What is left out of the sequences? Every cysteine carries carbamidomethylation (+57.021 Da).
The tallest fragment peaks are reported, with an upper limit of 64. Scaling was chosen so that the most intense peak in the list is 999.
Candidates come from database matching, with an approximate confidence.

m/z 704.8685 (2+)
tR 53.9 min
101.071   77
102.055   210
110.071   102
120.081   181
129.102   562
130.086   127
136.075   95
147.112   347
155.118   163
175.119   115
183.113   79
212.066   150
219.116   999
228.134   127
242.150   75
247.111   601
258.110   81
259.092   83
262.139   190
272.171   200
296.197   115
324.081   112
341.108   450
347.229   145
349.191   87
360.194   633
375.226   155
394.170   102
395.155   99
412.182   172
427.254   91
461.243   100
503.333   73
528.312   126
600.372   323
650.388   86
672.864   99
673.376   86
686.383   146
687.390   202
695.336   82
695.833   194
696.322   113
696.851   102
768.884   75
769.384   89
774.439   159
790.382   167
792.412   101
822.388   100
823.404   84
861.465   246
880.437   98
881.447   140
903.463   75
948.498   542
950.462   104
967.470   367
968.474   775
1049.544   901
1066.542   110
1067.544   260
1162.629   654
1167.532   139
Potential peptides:
1. M[+15.9949]VLTSSSSPGVSLK - firm
Modifications: oxidation on M1; Calculated monoisotopic mass: 1407.7279 Da; Error: -3.9 ppm; Bond coverage: 8 of 13; Precursor neutral mass: 1407.722 Da; Residues the ladder does not order: M1-V2, P9-V11, S12-L13
Marked peaks: 129.102 = y1-H2O, 130.086 = y1-NH3, 147.112 = y1, 183.113 = b2-CH4SO, 219.116 = a2, 247.111 = b2, 296.197 = b3-CH4SO, 347.229 = y3, 360.194 = b3, 461.243 = b4, 600.372 = y6, 774.439 = y8, 861.465 = y9, 948.498 = y10, 1049.544 = y11, 1162.629 = y12

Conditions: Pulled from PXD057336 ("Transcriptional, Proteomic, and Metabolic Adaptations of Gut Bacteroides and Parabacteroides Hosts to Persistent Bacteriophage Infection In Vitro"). Proteolysis: trypsin. Instrument: Orbitrap Exploris 480, HCD.